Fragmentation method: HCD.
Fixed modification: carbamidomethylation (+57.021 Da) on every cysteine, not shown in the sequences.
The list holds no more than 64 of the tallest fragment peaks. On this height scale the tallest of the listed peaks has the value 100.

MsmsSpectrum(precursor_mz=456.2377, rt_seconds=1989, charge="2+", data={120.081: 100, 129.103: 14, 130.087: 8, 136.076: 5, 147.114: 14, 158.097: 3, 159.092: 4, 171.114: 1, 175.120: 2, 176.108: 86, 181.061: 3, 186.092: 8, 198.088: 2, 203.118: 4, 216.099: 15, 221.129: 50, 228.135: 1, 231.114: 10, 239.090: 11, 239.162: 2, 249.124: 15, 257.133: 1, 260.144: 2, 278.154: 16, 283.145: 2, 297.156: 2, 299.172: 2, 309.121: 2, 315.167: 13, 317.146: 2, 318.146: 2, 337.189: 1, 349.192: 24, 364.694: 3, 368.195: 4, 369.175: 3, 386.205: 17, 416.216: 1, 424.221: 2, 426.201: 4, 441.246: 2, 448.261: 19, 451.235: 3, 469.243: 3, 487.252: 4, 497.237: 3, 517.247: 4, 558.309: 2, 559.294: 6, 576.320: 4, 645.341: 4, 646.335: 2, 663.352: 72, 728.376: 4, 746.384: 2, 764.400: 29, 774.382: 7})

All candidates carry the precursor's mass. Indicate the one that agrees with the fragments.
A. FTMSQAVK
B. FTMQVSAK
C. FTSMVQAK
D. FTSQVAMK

Pick D, FTSQVAMK. Matched b and y ions stand at 4 for A, 4 for B, 5 for C and 8 for D.

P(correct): 99%
Interpreted peaks: 120.081 [imm. F], 129.103 [y1-H2O], 130.087 [y1-NH3], 147.114 [y1], 171.114 [internal-VA], 198.088 [internal-SQ-H2O], 216.099 [internal-SQ], 221.129 [a2], 228.135 [internal-QV], 231.114 [b2-H2O], 249.124 [b2], 260.144 [y2-H2O], 278.154 [y2], 297.156 [internal-SQV-H2O], 299.172 [internal-QVA], 315.167 [internal-SQV], 317.146 [internal-TSQ], 318.146 [b3-H2O], 349.192 [y3], 386.205 [internal-SQVA], 416.216 [internal-TSQV], 448.261 [y4], 559.294 [y5-NH3], 576.320 [y5], 645.341 [y6-H2O], 663.352 [y6], 746.384 [y7-H2O], 764.400 [y7]